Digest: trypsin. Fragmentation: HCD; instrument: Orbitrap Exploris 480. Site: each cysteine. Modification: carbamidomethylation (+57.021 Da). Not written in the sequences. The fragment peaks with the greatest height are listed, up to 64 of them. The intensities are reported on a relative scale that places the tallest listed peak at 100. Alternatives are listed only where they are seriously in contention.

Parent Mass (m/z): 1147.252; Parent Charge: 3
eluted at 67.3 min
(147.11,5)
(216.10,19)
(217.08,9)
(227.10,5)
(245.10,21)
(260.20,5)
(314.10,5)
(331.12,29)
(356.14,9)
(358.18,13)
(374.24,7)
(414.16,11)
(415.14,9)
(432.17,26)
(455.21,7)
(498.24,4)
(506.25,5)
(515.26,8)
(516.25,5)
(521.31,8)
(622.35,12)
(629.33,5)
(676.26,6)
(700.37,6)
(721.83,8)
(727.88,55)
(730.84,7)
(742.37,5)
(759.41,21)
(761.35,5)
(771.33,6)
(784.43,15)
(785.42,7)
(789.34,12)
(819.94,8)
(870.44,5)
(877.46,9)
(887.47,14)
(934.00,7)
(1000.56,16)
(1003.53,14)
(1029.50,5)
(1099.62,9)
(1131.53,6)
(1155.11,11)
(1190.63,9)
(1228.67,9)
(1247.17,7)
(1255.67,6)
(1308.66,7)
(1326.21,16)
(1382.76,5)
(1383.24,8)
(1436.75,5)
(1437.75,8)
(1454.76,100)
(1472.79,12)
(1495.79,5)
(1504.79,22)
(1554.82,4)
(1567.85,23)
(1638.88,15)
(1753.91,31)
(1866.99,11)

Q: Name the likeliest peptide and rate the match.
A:
1. TNDTPM[Oxidation]IGTLAGANSLLN[Deamidated]ALPEEVIQHTFNLK, 90%
2. TNDTP[Oxidation]MIGTLAGANSLLN[Deamidated]ALPEEVIQHTFNLK, 10%
These differ only in where the modification sits.

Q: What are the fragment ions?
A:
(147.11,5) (y1)
(216.10,19) (b2)
(217.08,9) (internal-DT)
(227.10,5) (internal-PE)
(245.10,21) (internal-PM[Oxidation])
(260.20,5) (y2)
(314.10,5) (b3-NH3)
(331.12,29) (b3)
(356.14,9) (internal-PEE)
(358.18,13) (internal-PM[Oxidation]I)
(374.24,7) (y3)
(414.16,11) (b4-H2O)
(415.14,9) (b4-NH3)
(432.17,26) (b4)
(455.21,7) (internal-PEEV)
(498.24,4) (unassigned)
(506.25,5) (unassigned)
(515.26,8) (unassigned)
(516.25,5) (internal-PM[Oxidation]IGT)
(521.31,8) (y4)
(622.35,12) (y5)
(629.33,5) (internal-PM[Oxidation]IGTL)
(676.26,6) (b6)
(700.37,6) (unassigned)
(721.83,8) (unassigned)
(727.88,55) (y12²⁺)
(730.84,7) (unassigned)
(742.37,5) (unassigned)
(759.41,21) (y6)
(761.35,5) (a7)
(771.33,6) (b7-H2O)
(784.43,15) (y13²⁺)
(785.42,7) (unassigned)
(789.34,12) (b7)
(819.94,8) (y14²⁺)
(870.44,5) (y7-NH3)
(877.46,9) (y15²⁺)
(887.47,14) (y7)
(934.00,7) (y16²⁺)
(1000.56,16) (y8)
(1003.53,14) (unassigned)
(1029.50,5) (unassigned)
(1099.62,9) (y9)
(1131.53,6) (b11)
(1155.11,11) (y21²⁺)
(1190.63,9) (y22²⁺)
(1228.67,9) (y10)
(1247.17,7) (y23²⁺)
(1255.67,6) (unassigned)
(1308.66,7) (unassigned)
(1326.21,16) (y25²⁺)
(1382.76,5) (unassigned)
(1383.24,8) (unassigned)
(1436.75,5) (y12-H2O)
(1437.75,8) (y12-NH3)
(1454.76,100) (y12)
(1472.79,12) (y28-CH4SO²⁺)
(1495.79,5) (y28-H2O²⁺)
(1504.79,22) (y28²⁺)
(1554.82,4) (unassigned)
(1567.85,23) (y13)
(1638.88,15) (y14)
(1753.91,31) (y15)
(1866.99,11) (y16)

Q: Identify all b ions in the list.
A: b2, b3, b4, b6, b7 and b11.

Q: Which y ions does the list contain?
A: y1, y2, y3, y4, y5, y6, y7, y8, y9, y10, y12, y13, y14, y15, y16, y21, y22, y23, y25 and y28.